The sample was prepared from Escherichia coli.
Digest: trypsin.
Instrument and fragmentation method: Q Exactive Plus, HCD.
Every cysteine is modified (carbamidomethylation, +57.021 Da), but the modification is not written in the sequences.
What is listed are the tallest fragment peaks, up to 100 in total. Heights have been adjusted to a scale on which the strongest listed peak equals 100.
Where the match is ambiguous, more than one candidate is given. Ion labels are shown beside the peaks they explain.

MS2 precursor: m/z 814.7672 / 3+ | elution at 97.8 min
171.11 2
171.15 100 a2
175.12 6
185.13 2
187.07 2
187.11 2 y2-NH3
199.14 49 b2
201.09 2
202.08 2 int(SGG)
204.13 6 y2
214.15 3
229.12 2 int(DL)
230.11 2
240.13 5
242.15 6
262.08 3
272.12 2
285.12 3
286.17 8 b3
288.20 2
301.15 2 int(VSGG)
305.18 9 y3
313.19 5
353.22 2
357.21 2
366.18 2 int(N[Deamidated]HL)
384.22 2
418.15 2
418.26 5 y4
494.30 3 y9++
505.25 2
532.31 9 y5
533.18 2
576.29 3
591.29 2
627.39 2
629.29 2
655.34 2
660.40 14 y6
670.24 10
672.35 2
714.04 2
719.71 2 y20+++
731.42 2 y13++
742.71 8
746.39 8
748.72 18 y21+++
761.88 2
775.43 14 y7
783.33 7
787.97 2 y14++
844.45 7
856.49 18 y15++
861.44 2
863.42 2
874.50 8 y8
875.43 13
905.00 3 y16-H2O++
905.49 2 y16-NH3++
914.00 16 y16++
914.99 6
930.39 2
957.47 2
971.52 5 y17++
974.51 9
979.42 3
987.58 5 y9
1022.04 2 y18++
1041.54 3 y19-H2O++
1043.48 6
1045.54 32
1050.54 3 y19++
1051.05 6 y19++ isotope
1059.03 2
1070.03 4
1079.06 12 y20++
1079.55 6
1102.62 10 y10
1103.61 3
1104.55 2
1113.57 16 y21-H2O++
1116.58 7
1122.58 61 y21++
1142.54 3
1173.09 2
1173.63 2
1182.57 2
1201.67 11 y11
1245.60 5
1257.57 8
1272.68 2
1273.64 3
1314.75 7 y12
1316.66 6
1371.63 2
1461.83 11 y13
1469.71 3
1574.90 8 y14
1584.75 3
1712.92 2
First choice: VVSGGTDN[Deamidated]HLFLVDLVDKNLTGK - high, 99%
Elemental formula: C108H176N28O36
Error: -0.2 ppm
Bonds covered: 20 of 22
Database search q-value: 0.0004
From protein: Serine hydroxymethyltransferase (glyA, Q8XA55)
Measured neutral mass: 2441.280 Da
Residues the ladder does not order: G22-K23